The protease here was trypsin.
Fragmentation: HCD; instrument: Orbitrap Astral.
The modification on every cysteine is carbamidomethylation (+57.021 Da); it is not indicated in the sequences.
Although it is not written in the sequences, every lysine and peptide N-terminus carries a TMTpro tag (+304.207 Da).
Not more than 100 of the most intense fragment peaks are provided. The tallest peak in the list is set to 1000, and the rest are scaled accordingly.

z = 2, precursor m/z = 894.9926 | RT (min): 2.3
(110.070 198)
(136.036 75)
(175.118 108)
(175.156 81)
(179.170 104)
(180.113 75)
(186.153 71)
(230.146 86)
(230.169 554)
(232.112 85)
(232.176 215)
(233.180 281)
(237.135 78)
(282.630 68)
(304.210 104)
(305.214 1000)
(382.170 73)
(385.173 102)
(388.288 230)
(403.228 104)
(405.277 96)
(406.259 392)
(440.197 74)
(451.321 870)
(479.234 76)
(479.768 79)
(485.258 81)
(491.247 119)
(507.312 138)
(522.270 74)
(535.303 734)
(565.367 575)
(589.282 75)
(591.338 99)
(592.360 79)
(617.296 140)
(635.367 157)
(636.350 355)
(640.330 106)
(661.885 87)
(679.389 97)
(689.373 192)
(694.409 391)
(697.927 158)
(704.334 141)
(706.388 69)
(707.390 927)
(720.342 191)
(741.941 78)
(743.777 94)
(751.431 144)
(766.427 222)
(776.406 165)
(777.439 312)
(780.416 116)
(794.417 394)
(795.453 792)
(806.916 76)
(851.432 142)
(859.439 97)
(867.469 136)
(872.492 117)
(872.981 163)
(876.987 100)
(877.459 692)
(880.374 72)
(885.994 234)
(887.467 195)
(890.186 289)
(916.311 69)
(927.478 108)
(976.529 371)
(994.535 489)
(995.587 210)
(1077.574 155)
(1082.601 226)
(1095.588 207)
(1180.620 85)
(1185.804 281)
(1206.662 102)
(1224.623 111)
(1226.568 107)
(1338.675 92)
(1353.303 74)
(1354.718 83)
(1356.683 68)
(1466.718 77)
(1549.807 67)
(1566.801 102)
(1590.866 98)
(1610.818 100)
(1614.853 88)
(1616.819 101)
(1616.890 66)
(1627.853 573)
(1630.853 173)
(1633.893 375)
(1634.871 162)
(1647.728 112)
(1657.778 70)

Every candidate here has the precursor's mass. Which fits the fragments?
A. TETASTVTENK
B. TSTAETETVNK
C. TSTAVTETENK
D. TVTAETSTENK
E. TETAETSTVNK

A, sequence TETASTVTENK. How many b and y ions does each candidate match? 15 for A, 7 for B, 9 for C, 9 for D and 9 for E.

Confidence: firm
Annotated peaks: 305.214 [intact tag] | 406.259 [b1+] | 451.321 [y1+] | 507.312 [a2+] | 535.303 [b2+] | 565.367 [y2+] | 636.350 [b3+] | 689.373 [b4-H2O+] | 694.409 [y3+] | 707.390 [b4+] | 766.427 [a5+] | 776.406 [b5-H2O+] | 777.439 [y4-H2O+] | 794.417 [b5+] | 795.453 [y4+] | 877.459 [b6-H2O+] | 885.994 [parent-H2O++] | 976.529 [b7-H2O+] | 994.535 [b7+] | 995.587 [y6+] | 1077.574 [b8-H2O+] | 1082.601 [y7+] | 1095.588 [b8+] | 1224.623 [b9+] | 1338.675 [b10+]